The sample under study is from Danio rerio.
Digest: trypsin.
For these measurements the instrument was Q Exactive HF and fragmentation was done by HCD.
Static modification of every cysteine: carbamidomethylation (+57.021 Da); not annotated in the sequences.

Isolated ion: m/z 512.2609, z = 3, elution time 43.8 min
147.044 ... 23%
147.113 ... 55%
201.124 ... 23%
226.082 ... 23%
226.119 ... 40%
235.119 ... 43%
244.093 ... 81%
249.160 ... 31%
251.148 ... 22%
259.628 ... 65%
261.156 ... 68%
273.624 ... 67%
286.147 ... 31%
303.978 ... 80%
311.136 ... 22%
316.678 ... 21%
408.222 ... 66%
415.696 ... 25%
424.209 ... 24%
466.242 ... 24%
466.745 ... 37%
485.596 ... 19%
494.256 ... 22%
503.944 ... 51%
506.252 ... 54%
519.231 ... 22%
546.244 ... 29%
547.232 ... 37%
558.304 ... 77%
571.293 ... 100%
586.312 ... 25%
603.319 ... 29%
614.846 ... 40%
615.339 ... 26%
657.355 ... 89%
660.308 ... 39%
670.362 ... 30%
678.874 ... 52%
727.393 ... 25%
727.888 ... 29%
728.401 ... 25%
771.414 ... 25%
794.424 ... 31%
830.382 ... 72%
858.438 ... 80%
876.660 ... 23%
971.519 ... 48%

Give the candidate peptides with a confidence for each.
QSNPHISTVYFNK
ID confidence: confident, 99%

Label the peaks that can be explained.
y1 at 147.11, y2 at 261.16, b5-H2O++ at 273.62, y4++ at 286.15, y3 at 408.22, b8-H2O++ at 424.21, prec-H2O+++ at 506.25, b5-H2O at 546.24, b5-NH3 at 547.23, y4 at 571.29, y10++ at 603.32, b6-NH3 at 660.31, y5 at 670.36, y6 at 771.41, y7 at 858.44, y8 at 971.52

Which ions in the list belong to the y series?
y1, y2, y3, y4, y5, y6, y7, y8 and y10.